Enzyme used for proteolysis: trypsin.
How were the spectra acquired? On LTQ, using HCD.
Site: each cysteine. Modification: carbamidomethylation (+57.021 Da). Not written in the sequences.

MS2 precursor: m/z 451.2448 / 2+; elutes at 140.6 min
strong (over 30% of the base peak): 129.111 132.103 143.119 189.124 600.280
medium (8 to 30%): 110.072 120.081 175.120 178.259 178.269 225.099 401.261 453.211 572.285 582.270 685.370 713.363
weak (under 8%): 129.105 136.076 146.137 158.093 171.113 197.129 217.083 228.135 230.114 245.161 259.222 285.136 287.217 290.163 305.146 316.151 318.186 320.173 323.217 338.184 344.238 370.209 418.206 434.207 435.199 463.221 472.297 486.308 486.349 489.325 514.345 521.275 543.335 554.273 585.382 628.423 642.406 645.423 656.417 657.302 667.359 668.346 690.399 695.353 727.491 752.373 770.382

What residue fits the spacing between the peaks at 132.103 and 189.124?
They sit 57.021 apart, and that matches glycine (G) (residue mass 57.021).

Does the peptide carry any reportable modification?
Negative.

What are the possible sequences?
HSLDFIGL
Conf.: 0.99
Lower-ranked matches: none found

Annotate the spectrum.
132.103 y1
189.124 y2
225.099 b2
338.184 b3
453.211 b4
600.280 b5
713.363 b6
770.382 b7
171.113 y2-H2O
320.173 b3-H2O
435.199 b4-H2O
582.270 b5-H2O
695.353 b6-H2O
752.373 b7-H2O
572.285 a5
685.370 a6
316.151 int(SLD)
463.221 int(SLDF)
110.072 imm H
120.081 imm F